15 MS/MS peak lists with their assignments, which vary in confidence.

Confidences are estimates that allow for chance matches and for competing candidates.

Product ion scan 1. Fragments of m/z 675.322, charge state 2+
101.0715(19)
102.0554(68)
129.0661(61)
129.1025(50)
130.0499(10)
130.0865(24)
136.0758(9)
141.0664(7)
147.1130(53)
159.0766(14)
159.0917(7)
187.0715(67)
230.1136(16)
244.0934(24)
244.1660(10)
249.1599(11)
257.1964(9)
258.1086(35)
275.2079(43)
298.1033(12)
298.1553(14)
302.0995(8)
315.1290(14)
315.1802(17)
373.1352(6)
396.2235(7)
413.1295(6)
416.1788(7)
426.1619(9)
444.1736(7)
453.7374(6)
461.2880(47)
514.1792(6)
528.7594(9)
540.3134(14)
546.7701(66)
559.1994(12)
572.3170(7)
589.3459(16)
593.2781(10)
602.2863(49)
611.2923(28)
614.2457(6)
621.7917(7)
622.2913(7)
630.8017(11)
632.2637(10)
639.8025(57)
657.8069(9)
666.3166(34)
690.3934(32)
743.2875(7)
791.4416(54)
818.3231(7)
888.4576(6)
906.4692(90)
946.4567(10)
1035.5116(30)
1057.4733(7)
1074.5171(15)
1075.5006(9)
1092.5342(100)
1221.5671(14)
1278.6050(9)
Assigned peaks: 147.1130 [y1], 275.2079 [y2], 461.2880 [y3], 589.3459 [y4], 690.3934 [y5], 791.4416 [y6], 396.2235 [y6(2+)], 906.4692 [y7], 453.7374 [y7(2+)], 1035.5116 [y8], 1092.5342 [y9], 546.7701 [y9(2+)], 1221.5671 [y10], 611.2923 [y10(2+)], 1278.6050 [y11], 639.8025 [y11(2+)], 129.0661 [b2], 258.1086 [b3], 315.1290 [b4], 444.1736 [b5], 559.1994 [b6], 129.1025 [y1-H2O], 130.0865 [y1-NH3], 257.1964 [y2-H2O], 572.3170 [y4-NH3], 888.4576 [y7-H2O], 1074.5171 [y9-H2O], 1075.5006 [y9-NH3], 602.2863 [y10-H2O(2+)], 630.8017 [y11-H2O(2+)], 426.1619 [b5-H2O], 743.2875 [b8-H2O], 101.0715 [a2], 230.1136 [a3], 416.1788 [a5], 666.3166 [prec-H2O(2+)], 159.0766 [int(GE-CO)], 187.0715 [int(GE)], 244.0934 [int(GEG)], 302.0995 [int(GED)], 315.1802 [int(WK)], 373.1352 [int(GEGE)], 102.0554 [Imm-E], 159.0917 [Imm-W]
Proposed peptides:
#1 AGEGEDTTQWKK: 99%

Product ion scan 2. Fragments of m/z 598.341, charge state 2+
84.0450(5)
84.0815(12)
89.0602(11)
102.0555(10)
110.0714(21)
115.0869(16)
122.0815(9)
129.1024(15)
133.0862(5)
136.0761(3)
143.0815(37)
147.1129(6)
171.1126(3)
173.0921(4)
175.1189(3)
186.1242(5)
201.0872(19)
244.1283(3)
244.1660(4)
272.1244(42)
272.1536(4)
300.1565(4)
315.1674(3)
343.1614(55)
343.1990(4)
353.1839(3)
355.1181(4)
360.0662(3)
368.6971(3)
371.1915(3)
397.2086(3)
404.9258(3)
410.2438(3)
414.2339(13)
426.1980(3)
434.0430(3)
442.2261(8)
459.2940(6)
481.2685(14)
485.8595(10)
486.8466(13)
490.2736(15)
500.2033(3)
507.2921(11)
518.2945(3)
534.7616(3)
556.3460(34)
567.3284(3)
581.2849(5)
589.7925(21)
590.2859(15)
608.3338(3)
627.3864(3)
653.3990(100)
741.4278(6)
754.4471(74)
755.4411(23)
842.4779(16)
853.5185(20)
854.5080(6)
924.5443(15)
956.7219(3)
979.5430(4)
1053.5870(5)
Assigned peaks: 147.1129 [y1], 459.2940 [y4], 556.3460 [y5], 653.3990 [y6], 754.4471 [y7], 853.5185 [y8], 924.5443 [y9], 1053.5870 [y10], 143.0815 [b2], 272.1244 [b3], 343.1614 [b4], 442.2261 [b5], 129.1024 [y1-H2O], 518.2945 [y10-H2O(2+)], 115.0869 [a2], 244.1283 [a3], 315.1674 [a4], 414.2339 [a5], 171.1126 [int(AV)], 173.0921 [int(AE-CO)], 201.0872 [int(AE)], 300.1565 [int(EAV)], 371.1915 [int(AEAV)], 507.2921 [int(PPPSK)], 84.0450 [Imm-E-H2O], 84.0815 [Imm-K-NH3], 102.0555 [Imm-E]
Proposed peptides:
#1 AAEAVTPPPSKK: 99%

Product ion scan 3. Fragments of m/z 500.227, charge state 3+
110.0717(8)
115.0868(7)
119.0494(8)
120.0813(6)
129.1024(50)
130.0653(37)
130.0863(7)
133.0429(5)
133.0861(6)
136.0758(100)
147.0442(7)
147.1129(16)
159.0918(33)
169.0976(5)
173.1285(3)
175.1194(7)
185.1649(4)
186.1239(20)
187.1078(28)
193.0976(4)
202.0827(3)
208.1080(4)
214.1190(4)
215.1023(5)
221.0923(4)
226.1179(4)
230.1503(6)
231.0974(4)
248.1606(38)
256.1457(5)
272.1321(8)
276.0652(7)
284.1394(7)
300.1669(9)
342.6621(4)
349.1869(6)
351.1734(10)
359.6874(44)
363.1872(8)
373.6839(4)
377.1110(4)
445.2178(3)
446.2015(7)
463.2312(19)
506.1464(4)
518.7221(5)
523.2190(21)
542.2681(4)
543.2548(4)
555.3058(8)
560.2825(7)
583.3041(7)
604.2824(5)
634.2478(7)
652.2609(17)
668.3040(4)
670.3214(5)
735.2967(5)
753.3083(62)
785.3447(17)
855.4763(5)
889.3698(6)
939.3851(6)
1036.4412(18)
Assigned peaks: 147.1129 [y1], 248.1606 [y2], 363.1872 [y3], 523.2190 [y4], 652.2609 [y5], 753.3083 [y6], 939.3851 [y7], 1036.4412 [y8], 518.7221 [y8(2+)], 668.3040 [y11(2+)], 221.0923 [b2], 349.1869 [b3], 463.2312 [b4], 560.2825 [b5], 373.6839 [b6(2+)], 129.1024 [y1-H2O], 130.0863 [y1-NH3], 230.1503 [y2-H2O], 634.2478 [y5-H2O], 735.2967 [y6-H2O], 445.2178 [b4-H2O], 446.2015 [b4-NH3], 542.2681 [b5-H2O], 543.2548 [b5-NH3], 272.1321 [b5-NH3(2+)], 193.0976 [a2], 186.1239 [int(GK)], 231.0974 [int(TE)], 256.1457 [int(PW-CO)], 276.0652 [int(C[+57.0215]D)], 284.1394 [int(PW)], 300.1669 [int(GKN)], 377.1110 [int(C[+57.0215]DT)], 133.0429 [Imm-C(cam)], 136.0758 [Imm-Y], 159.0918 [Imm-W]
Proposed peptides:
#1 YGKNPWTEC[+57.0215]DTK: 99%

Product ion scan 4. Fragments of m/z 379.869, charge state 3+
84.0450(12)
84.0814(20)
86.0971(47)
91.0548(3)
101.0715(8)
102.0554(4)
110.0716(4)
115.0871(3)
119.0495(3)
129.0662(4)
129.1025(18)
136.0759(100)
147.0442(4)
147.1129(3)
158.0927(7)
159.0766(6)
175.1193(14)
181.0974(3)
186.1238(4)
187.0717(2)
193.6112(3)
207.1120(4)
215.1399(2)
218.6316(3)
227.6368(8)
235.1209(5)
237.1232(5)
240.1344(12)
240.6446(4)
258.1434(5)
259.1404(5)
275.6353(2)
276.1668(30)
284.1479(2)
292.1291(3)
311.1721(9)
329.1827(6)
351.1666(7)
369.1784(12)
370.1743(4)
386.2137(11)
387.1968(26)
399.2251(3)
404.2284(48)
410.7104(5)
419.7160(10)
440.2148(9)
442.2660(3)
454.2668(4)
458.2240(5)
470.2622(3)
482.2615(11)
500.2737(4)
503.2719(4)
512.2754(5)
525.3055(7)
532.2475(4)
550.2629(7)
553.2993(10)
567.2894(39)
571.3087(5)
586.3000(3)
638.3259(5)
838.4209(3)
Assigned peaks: 175.1193 [y1], 276.1668 [y2], 404.2284 [y3], 567.2894 [y4], 284.1479 [y4(2+)], 638.3259 [y5], 258.1434 [b2], 500.2737 [b4], 571.3087 [b5], 158.0927 [y1-NH3], 259.1404 [y2-NH3], 386.2137 [y3-H2O], 387.1968 [y3-NH3], 193.6112 [y3-H2O(2+)], 550.2629 [y4-NH3], 275.6353 [y4-NH3(2+)], 240.1344 [b2-H2O], 369.1784 [b3-H2O], 482.2615 [b4-H2O], 553.2993 [b5-H2O], 102.0554 [a1], 292.1291 [int(YQ)], 442.2660 [int(KEIA)], 84.0450 [Imm-E-H2O], 84.0814 [Imm-K-NH3], 86.0971 [Imm-L/I], 101.0715 [Imm-Q], 136.0759 [Imm-Y]
Proposed peptides:
#1 EKEIAYQTR: 99%

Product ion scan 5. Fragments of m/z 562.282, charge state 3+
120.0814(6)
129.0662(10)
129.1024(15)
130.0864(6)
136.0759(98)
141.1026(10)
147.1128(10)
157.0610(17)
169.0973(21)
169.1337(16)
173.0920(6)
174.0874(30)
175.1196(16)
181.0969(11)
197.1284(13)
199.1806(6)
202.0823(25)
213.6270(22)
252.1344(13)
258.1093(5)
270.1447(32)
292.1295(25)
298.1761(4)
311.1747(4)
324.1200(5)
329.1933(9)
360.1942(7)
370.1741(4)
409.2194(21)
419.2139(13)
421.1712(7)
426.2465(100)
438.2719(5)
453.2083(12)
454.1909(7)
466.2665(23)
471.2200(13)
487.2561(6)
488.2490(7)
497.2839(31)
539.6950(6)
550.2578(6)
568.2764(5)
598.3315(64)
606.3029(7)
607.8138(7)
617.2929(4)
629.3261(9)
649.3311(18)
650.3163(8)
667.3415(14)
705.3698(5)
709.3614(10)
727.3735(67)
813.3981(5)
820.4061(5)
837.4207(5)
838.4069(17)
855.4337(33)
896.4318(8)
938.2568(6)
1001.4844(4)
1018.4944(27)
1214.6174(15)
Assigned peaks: 175.1196 [y1], 329.1933 [y3], 426.2465 [y4], 213.6270 [y4(2+)], 497.2839 [y5], 598.3315 [y6], 727.3735 [y7], 855.4337 [y8], 1018.4944 [y9], 1214.6174 [y11], 607.8138 [y11(2+)], 202.0823 [b2], 370.1741 [b4], 471.2200 [b5], 568.2764 [b6], 667.3415 [b7], 409.2194 [y4-NH3], 709.3614 [y7-H2O], 837.4207 [y8-H2O], 838.4069 [y8-NH3], 419.2139 [y8-H2O(2+)], 453.2083 [b5-H2O], 454.1909 [b5-NH3], 550.2578 [b6-H2O], 649.3311 [b7-H2O], 650.3163 [b7-NH3], 174.0874 [a2], 141.1026 [int(PA-CO)], 169.0973 [int(PA)], 169.1337 [int(PV-CO)], 173.0920 [int(AT)], 197.1284 [int(PV)], 252.1344 [int(PGP)], 258.1093 [int(QE)], 270.1447 [int(PAT)], 292.1295 [int(YQ)], 298.1761 [int(TPV)], 360.1942 [int(PVY)], 421.1712 [int(YQE)], 466.2665 [int(PATPV)], 488.2490 [int(PVYQ)], 617.2929 [int(PVYQE)], 629.3261 [int(PATPVY)], 136.0759 [Imm-Y]
Proposed peptides:
#1 NSPATPVYQETAPGPR: 99%

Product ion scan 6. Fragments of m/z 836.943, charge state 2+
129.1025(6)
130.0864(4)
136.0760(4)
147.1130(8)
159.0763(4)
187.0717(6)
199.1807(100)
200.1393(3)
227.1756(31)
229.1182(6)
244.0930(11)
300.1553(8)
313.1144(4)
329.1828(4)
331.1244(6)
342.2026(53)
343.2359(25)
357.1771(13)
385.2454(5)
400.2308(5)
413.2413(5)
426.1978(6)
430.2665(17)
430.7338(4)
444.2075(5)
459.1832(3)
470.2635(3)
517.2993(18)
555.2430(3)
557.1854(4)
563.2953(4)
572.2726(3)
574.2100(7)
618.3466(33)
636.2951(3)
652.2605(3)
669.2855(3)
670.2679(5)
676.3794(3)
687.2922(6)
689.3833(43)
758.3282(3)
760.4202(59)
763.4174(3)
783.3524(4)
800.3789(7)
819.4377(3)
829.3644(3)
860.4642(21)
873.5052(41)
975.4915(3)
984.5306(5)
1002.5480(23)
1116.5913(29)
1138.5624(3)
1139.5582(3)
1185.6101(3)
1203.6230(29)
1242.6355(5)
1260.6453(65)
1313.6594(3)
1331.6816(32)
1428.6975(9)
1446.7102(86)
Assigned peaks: 147.1130 [y1], 343.2359 [y3], 430.2665 [y4], 517.2993 [y5], 618.3466 [y6], 689.3833 [y7], 760.4202 [y8], 873.5052 [y9], 1002.5480 [y10], 1116.5913 [y11], 1203.6230 [y12], 1260.6453 [y13], 1331.6816 [y14], 1446.7102 [y15], 227.1756 [b2], 342.2026 [b3], 413.2413 [b4], 470.2635 [b5], 800.3789 [b8], 129.1025 [y1-H2O], 130.0864 [y1-NH3], 984.5306 [y10-H2O], 1185.6101 [y12-H2O], 1242.6355 [y13-H2O], 1313.6594 [y14-H2O], 1428.6975 [y15-H2O], 783.3524 [b8-NH3], 1139.5582 [b12-NH3], 199.1807 [a2], 385.2454 [a4], 159.0763 [int(DA-CO)], 187.0717 [int(DA)], 229.1182 [int(ID)], 244.0930 [int(NE)], 300.1553 [int(IDA)], 313.1144 [int(SNE-H2O)], 331.1244 [int(SNE)], 357.1771 [int(NEL)], 444.2075 [int(SNEL)]
Proposed peptides:
#1 LIDAGSNELAATSSPVK: 99%

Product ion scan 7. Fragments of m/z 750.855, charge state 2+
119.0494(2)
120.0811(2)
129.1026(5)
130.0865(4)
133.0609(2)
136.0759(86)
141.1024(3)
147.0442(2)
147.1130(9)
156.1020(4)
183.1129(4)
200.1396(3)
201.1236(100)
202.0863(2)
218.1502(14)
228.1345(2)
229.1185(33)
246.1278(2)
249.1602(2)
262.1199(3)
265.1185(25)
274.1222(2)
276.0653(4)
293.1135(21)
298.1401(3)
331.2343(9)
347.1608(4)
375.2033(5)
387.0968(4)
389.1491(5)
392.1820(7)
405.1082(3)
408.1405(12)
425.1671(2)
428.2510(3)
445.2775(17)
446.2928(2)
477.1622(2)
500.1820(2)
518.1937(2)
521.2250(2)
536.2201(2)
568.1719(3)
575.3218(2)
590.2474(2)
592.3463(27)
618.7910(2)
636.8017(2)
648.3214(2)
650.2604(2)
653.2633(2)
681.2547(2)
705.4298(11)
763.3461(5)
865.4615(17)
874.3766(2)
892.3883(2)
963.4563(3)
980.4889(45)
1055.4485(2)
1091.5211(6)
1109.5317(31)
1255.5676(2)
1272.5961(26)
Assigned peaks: 147.1130 [y1], 218.1502 [y2], 331.2343 [y3], 445.2775 [y4], 592.3463 [y5], 705.4298 [y6], 865.4615 [y7], 980.4889 [y8], 1109.5317 [y9], 1272.5961 [y10], 636.8017 [y10(2+)], 229.1185 [b2], 392.1820 [b3], 521.2250 [b4], 129.1026 [y1-H2O], 130.0865 [y1-NH3], 200.1396 [y2-H2O], 428.2510 [y4-NH3], 575.3218 [y5-NH3], 963.4563 [y8-NH3], 1091.5211 [y9-H2O], 1255.5676 [y10-NH3], 201.1236 [a2], 228.1345 [int(NL)], 246.1278 [int(C[+57.0215]I-CO)], 262.1199 [int(FN)], 265.1185 [int(YE-CO)], 274.1222 [int(C[+57.0215]I)], 276.0653 [int(DC[+57.0215])], 293.1135 [int(YE)], 375.2033 [int(IFN)], 387.0968 [int(EDC[+57.0215]-H2O)], 389.1491 [int(DC[+57.0215]I)], 405.1082 [int(EDC[+57.0215])], 408.1405 [int(YED)], 518.1937 [int(EDC[+57.0215]I)], 536.2201 [int(DC[+57.0215]IF)], 568.1719 [int(YEDC[+57.0215])], 120.0811 [Imm-F], 136.0759 [Imm-Y]
Proposed peptides:
#1 DIYEDC[+57.0215]IFNLAK: 99%

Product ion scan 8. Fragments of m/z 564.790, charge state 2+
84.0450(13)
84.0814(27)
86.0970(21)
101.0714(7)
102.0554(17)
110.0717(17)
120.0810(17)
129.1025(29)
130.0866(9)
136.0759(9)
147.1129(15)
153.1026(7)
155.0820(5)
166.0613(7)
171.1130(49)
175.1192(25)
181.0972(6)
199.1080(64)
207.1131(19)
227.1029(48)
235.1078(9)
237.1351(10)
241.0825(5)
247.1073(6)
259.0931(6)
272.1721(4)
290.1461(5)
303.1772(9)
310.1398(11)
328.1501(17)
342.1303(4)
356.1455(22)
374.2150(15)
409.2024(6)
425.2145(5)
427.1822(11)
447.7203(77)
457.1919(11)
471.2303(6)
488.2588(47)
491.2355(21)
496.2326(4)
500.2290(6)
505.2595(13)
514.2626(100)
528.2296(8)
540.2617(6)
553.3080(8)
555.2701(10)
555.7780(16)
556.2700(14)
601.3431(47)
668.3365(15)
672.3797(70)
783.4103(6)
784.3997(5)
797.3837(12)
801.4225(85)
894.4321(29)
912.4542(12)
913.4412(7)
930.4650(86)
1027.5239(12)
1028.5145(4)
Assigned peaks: 175.1192 [y1], 303.1772 [y2], 374.2150 [y3], 488.2588 [y4], 601.3431 [y5], 672.3797 [y6], 801.4225 [y7], 930.4650 [y8], 1027.5239 [y9], 514.2626 [y9(2+)], 199.1080 [b2], 328.1501 [b3], 457.1919 [b4], 528.2296 [b5], 471.2303 [y4-NH3], 783.4103 [y7-H2O], 784.3997 [y7-NH3], 912.4542 [y8-H2O], 913.4412 [y8-NH3], 505.2595 [y9-H2O(2+)], 181.0972 [b2-H2O], 310.1398 [b3-H2O], 171.1130 [a2], 555.7780 [prec-H2O(2+)], 556.2700 [prec-NH3(2+)], 227.1029 [int(PE)], 241.0825 [int(EE-H2O)], 259.0931 [int(EE)], 356.1455 [int(PEE)], 427.1822 [int(PEEA)], 84.0450 [Imm-E-H2O], 86.0970 [Imm-L/I], 101.0714 [Imm-Q], 102.0554 [Imm-E]
Proposed peptides:
#1 TPEEALNAQR: 90%

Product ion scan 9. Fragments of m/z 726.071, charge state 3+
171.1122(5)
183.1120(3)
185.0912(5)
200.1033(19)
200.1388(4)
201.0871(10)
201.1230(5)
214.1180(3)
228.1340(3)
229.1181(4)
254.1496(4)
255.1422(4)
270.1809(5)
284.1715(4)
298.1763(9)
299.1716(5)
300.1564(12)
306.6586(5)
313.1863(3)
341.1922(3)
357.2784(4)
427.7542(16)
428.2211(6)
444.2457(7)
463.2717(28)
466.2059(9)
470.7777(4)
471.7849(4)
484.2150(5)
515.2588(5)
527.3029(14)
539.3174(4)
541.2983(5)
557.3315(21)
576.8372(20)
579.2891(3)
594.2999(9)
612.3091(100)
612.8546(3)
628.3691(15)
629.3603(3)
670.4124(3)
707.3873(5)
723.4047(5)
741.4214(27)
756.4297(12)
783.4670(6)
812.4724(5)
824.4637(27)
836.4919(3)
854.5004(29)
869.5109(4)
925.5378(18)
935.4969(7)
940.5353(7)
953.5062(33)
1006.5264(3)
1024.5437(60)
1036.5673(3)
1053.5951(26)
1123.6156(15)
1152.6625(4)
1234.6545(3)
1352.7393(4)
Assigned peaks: 284.1715 [y2], 341.1922 [y3], 428.2211 [y4], 515.2588 [y5], 612.3091 [y6], 306.6586 [y6(2+)], 824.4637 [y8], 953.5062 [y9], 1024.5437 [y10], 1123.6156 [y11], 185.0912 [b2], 298.1763 [b3], 541.2983 [b5], 741.4214 [b7], 854.5004 [b8], 427.7542 [b8(2+)], 925.5378 [b9], 463.2717 [b9(2+)], 1053.5951 [b10], 527.3029 [b10(2+)], 1152.6625 [b11], 576.8372 [b11(2+)], 1352.7393 [b13], 594.2999 [y6-H2O], 707.3873 [y7-H2O], 935.4969 [y9-H2O], 1006.5264 [y10-H2O], 1234.6545 [y12-NH3], 723.4047 [b7-H2O], 836.4919 [b8-H2O], 1036.5673 [b10-NH3], 270.1809 [a3], 171.1122 [int(VA)], 183.1120 [int(SL-H2O)], 200.1033 [int(AQ)], 200.1388 [int(QV-CO)], 201.0871 [int(AE)], 201.1230 [int(SL)], 228.1340 [int(QV)], 229.1181 [int(EV)], 299.1716 [int(AQV)], 300.1564 [int(VAE)], 313.1863 [int(LAQ)], 444.2457 [int(IKDS)], 466.2059 [int(PSSGH)]
Proposed peptides:
#1 [+42.0106]-AAIKDSLLAQVAEVLPSSGHK: 99%

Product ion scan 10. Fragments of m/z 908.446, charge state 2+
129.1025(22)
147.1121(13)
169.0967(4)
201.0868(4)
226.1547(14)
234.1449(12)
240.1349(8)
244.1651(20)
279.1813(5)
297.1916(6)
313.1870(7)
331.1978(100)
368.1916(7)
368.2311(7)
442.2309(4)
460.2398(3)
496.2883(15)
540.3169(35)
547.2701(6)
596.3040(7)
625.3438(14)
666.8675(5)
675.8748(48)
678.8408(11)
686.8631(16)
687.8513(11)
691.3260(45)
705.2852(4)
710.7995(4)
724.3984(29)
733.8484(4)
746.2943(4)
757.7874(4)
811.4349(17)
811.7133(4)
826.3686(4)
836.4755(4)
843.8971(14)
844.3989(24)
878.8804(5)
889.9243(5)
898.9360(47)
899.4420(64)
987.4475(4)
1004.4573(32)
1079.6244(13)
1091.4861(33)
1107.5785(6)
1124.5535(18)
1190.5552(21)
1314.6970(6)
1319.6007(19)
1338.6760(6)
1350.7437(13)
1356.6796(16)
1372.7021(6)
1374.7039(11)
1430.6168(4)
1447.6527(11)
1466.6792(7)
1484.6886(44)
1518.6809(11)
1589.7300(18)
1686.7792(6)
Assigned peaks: -
Proposed peptides: unidentified

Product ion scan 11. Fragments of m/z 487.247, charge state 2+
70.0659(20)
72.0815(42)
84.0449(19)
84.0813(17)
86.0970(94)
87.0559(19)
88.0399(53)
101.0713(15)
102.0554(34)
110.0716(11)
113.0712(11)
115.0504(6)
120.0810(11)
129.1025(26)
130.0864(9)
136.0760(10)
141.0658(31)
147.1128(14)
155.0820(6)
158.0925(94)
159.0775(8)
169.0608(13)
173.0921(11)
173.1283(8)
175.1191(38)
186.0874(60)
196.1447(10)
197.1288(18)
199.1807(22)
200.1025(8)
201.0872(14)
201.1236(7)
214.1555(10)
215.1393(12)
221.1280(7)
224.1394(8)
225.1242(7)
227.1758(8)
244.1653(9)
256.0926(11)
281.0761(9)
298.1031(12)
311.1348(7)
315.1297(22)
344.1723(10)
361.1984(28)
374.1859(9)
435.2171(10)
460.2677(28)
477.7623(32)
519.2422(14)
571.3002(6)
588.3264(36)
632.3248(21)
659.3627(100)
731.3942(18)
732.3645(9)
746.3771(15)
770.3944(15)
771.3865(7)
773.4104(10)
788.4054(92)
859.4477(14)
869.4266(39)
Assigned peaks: -
Proposed peptides: unknown

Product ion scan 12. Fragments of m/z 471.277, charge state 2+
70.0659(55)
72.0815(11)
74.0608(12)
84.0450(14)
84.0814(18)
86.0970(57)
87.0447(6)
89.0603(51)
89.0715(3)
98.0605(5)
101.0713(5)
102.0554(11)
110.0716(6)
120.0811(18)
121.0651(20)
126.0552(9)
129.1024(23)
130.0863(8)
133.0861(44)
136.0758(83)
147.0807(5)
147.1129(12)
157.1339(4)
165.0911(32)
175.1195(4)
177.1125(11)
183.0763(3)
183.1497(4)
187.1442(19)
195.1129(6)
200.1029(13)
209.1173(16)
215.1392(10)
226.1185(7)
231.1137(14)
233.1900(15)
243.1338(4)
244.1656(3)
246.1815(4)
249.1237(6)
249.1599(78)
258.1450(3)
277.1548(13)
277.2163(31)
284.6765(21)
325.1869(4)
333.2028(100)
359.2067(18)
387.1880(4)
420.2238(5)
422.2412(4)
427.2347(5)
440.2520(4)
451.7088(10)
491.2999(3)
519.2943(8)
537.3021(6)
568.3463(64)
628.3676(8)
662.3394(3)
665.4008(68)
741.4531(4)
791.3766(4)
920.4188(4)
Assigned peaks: 147.1129 [y1], 246.1815 [y2], 568.3463 [y5], 284.6765 [y5(2+)], 665.4008 [y6], 333.2028 [y6(2+)], 277.1548 [b2], 129.1024 [y1-H2O], 130.0863 [y1-NH3], 249.1599 [a2], 195.1129 [int(PP)], 226.1185 [int(PQ)], 325.1869 [int(PQV)], 420.2238 [int(PPPQ)], 422.2412 [int(PPQV)], 519.2943 [int(PPPQV)], 70.0659 [Imm-P], 72.0815 [Imm-V], 84.0450 [Imm-Q-NH3], 84.0814 [Imm-K-NH3], 86.0970 [Imm-L/I], 101.0713 [Imm-Q], 136.0758 [Imm-Y]
Proposed peptides:
#1 YLPPPQVK: 25%
#2 something else: 75%

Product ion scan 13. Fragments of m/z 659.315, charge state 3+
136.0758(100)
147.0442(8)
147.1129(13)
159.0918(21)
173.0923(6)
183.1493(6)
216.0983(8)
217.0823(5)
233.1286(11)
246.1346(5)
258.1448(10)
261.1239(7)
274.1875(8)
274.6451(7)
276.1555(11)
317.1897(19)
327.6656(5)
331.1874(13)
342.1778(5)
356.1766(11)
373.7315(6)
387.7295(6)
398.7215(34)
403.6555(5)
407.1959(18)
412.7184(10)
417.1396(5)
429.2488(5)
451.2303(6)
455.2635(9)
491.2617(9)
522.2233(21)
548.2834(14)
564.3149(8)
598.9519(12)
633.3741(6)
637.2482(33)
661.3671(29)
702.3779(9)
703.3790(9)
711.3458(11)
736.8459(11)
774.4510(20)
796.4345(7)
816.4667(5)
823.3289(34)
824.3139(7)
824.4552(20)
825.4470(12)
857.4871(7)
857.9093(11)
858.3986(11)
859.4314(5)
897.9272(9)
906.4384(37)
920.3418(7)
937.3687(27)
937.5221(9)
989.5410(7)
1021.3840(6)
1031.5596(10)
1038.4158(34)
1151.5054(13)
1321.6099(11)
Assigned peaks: -
Proposed peptides: unknown

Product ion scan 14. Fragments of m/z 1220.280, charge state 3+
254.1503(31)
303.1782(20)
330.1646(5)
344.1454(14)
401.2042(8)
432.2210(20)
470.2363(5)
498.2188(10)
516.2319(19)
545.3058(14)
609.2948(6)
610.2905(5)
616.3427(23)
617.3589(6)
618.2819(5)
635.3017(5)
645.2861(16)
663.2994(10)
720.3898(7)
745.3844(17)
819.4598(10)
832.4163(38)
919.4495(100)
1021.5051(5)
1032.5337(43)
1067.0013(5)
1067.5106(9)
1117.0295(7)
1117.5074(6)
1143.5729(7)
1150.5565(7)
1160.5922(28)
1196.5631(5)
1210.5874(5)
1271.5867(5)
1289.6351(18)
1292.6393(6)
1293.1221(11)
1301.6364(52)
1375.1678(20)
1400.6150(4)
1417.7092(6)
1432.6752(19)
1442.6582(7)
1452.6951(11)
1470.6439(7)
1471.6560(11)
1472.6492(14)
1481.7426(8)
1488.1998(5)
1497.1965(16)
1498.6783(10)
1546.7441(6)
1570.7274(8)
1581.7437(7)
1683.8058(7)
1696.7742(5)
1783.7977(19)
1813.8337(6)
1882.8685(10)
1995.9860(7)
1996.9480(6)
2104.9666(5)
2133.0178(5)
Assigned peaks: -
Proposed peptides: no confident match

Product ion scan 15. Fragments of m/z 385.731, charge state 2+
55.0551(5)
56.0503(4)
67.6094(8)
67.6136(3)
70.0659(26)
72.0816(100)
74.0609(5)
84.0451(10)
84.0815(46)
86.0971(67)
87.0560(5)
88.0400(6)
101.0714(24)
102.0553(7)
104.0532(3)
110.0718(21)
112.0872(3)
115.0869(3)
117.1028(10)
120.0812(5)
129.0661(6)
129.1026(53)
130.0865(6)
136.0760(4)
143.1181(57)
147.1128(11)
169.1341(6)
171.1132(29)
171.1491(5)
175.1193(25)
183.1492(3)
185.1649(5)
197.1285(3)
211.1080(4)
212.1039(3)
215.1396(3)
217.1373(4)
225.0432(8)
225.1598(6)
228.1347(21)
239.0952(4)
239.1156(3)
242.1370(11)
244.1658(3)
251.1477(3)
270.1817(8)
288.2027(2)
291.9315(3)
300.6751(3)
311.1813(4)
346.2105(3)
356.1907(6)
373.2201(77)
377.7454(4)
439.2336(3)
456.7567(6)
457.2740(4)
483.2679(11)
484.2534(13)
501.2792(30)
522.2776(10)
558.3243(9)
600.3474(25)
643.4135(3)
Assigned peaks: 175.1193 [y1], 373.2201 [y3], 501.2792 [y4], 600.3474 [y5], 300.6751 [y5(2+)], 171.1132 [b2], 270.1817 [b3], 356.1907 [y3-NH3], 483.2679 [y4-H2O], 484.2534 [y4-NH3], 242.1370 [y4-H2O(2+)], 143.1181 [a2], 228.1347 [int(VQ)], 70.0659 [Imm-P], 72.0816 [Imm-V], 74.0609 [Imm-T], 84.0451 [Imm-Q-NH3], 86.0971 [Imm-L/I], 101.0714 [Imm-Q], 112.0872 [Imm-R-NH3]
Proposed peptides:
#1 GLVQPTR: 25%
#2 something else: 75%

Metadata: The sample was sourced from Drosophila melanogaster. Larval homogenates in DDM lysis buffer; anti-GFP MicroBead pull-down; on-column reduction, alkylation and trypsin/LysC digestion; nano-RP C18 LC, 60 min gradient; Q Exactive Plus Orbitrap with HCD; label-free quantification. The sample: material: third instar larvae; genotype: mef2-Gal4 > UAS-Nep4A::roGFP (muscle overexpression of GFP-tagged Nep4); treatment: bait: Nep4A::roGFP; extract: anti-GFP pull-down, on-bead tryptic digest. The sample was digested using trypsin.